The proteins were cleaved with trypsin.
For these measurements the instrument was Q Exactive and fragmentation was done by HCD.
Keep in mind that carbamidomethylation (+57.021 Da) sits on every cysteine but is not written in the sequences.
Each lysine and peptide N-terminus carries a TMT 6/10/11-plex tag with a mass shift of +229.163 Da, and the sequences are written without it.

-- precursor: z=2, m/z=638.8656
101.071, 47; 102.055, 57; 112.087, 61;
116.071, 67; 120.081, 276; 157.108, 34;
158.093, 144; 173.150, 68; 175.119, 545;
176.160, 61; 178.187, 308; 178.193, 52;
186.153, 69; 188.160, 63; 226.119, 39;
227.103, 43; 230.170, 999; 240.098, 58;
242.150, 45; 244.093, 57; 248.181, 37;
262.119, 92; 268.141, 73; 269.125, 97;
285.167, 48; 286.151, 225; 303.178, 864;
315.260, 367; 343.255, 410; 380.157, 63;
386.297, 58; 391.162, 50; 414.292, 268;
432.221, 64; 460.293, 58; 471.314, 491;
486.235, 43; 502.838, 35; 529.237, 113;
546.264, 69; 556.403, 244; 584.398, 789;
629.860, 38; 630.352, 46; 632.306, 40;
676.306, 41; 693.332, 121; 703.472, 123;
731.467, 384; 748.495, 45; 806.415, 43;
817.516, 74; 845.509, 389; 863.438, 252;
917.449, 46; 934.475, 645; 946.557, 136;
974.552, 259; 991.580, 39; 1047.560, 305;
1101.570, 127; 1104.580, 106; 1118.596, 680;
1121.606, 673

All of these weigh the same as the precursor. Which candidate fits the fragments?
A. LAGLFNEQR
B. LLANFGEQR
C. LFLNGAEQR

The answer is LAGLFNEQR, option A. Matched b and y ions per candidate: 15 for A, 7 for B and 7 for C.

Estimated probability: 99%
Ion assignments: [(101.071, "imm. Q"), (102.055, "imm. E"), (112.087, "imm. R-NH3"), (120.081, "imm. F"), (157.108, "y1-H2O"), (158.093, "y1-NH3"), (175.119, "y1"), (230.170, "intact tag"), (242.150, "int AGL"), (244.093, "int NE"), (262.119, "int FN"), (285.167, "y2-H2O"), (286.151, "y2-NH3"), (303.178, "y2"), (315.260, "a1"), (343.255, "b1"), (386.297, "a2"), (391.162, "int FNE"), (414.292, "b2"), (432.221, "y3"), (471.314, "b3"), (529.237, "y4-NH3"), (546.264, "y4"), (556.403, "a4"), (584.398, "b4"), (629.860, "p-H2O^2"), (630.352, "p-NH3^2"), (676.306, "y5-NH3"), (693.332, "y5"), (703.472, "a5"), (731.467, "b5"), (806.415, "y6"), (817.516, "a6"), (845.509, "b6"), (863.438, "y7"), (917.449, "y8-NH3"), (934.475, "y8"), (946.557, "a7"), (974.552, "b7")]